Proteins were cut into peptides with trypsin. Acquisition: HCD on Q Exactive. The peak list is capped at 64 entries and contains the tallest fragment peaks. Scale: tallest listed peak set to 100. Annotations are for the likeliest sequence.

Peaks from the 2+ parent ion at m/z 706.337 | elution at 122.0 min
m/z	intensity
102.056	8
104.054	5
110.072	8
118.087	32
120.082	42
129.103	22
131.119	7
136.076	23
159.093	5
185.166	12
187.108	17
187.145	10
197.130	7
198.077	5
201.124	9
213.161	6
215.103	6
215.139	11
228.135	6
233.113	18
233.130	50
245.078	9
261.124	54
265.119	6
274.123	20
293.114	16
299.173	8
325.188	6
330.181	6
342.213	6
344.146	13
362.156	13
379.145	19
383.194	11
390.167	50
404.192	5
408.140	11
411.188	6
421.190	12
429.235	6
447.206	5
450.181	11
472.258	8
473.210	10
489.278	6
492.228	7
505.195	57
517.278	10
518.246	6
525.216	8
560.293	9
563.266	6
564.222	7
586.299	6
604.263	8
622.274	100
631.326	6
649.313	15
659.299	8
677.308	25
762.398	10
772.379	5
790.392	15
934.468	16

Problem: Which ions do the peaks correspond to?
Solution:
118.087,y1 +V
233.113,y2 +D
362.156,y3 +E
525.216,y4 +Y
622.274,y5 +P
274.123,b2 +LC[+57.0215]
421.190,b3 +F
492.228,b4 +A
563.266,b5 +A
677.308,b7 +GG
790.392,b8 +I
215.103,y2-H2O
344.146,y3-H2O
604.263,y5-H2O
659.299,b7-H2O
772.379,b8-H2O
649.313,a7
762.398,a8
228.135,GGI internal
299.173,AGGI internal
325.188,GGIP internal
379.145,C[+57.0215]FA internal
390.167,PYE internal
408.140,YED internal
450.181,C[+57.0215]FAA internal
505.195,PYED internal
102.056,imm E
120.082,imm F
136.076,imm Y

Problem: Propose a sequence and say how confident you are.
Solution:
* LC[+57.0215]FAAGGIPYEDV [99%]

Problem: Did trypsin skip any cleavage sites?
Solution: Missed cleavages: none.

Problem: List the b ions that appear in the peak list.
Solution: b2, b3, b4, b5, b7 and b8.

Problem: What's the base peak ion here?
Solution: You are looking at y5 at m/z 622.274, which corresponds to the last 5 residues (PYEDV), charge 1+.